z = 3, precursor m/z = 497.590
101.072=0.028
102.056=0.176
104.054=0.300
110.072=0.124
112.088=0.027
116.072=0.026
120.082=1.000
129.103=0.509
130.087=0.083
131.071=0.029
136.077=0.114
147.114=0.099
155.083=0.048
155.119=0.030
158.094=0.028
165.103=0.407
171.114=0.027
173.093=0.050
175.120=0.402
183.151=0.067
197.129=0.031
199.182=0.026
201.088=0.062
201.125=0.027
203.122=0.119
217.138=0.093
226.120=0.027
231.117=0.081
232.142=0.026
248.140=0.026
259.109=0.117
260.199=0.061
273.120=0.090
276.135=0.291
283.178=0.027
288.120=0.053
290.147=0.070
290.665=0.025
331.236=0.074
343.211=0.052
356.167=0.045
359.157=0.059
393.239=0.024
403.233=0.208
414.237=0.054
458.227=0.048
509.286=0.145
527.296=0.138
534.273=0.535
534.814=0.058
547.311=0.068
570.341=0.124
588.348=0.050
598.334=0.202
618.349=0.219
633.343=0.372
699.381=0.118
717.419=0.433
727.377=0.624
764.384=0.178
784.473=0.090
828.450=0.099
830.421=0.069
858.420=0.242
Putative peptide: RVSPSAEMVMIDR (0.99)
Monoisotopic mass: 1489.7381 Da
Intensity explained: 57%
Bonds covered: 9 of 12
From protein: BRD4-interacting chromatin-remodeling complex-associated protein (BICRA, Q9NZM4)
Taxon: Homo sapiens
Peak labels: 175.120: y1 +R, 290.147: y2 +D, 403.233: y3 +I, 534.273: y4 +M, 633.343: y5 +V, 764.384: y6 +M, 343.211: b3 +RVS, 527.296: b5 +PS, 598.334: b6 +A, 727.377: b7 +E, 858.420: b8 +M, 158.094: y1-NH3, 273.120: y2-NH3, 120.082: b2-NH3²⁺, 509.286: b5-H2O, 290.665: b6-H2O²⁺, 570.341: a6, 699.381: a7, 830.421: a8, 288.120: int(SAE), 102.056: immonium E, 104.054: immonium M, 112.088: immonium R-NH3

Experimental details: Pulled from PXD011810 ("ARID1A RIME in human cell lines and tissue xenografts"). Taxon: Homo sapiens. Recorded for this sample: treatment: BRG1 immunoprecipitation; extract: chromatin-bound proteins (RIME); method: Q Exactive HF, data-dependent MS2, label-free. Peptides were produced with trypsin as the protease. Fragmentation | HCD.